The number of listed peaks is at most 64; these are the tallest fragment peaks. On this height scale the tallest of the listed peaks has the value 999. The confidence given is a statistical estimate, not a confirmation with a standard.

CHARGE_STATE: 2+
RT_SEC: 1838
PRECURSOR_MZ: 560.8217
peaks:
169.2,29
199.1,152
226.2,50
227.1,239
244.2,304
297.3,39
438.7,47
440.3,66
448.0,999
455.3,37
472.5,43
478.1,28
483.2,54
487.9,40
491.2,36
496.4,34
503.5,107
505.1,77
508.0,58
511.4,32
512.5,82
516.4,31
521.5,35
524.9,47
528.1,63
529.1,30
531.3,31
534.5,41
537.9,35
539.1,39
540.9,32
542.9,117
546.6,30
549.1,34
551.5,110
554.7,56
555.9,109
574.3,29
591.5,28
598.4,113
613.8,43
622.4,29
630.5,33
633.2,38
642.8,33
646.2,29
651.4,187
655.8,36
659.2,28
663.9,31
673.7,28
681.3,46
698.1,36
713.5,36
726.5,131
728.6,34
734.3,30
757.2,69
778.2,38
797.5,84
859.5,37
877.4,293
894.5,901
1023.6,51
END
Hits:
- PEPAKSAPVPK (prob. 0.99)
Monoisotopic mass: 1119.6288 Da
Matched intensity: 65%
Bond coverage: 8 of 10
Observed mass: 1119.629 Da
Peak assignments: y9 2+ (448.0), y9 (894.5), y2 (244.2), b9 (877.4), b2 (227.1), a2 (199.1), y7 (726.5), y6 (598.4), prec-H2O 2+ (551.5), y10-H2O 2+ (503.5), y8 (797.5), y10 2+ (512.5), y4 (440.3), y10 (1023.6), y2-H2O (226.2), b7 (681.3), b9-H2O (859.5), y5 (511.4)

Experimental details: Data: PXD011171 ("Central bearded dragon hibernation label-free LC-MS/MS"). Derived from Pogona vitticeps. The protein sample was treated with trypsin for digestion. What were the spectra measured on? Orbitrap Fusion Lumos. Fragment tolerance: 0.5 m/z.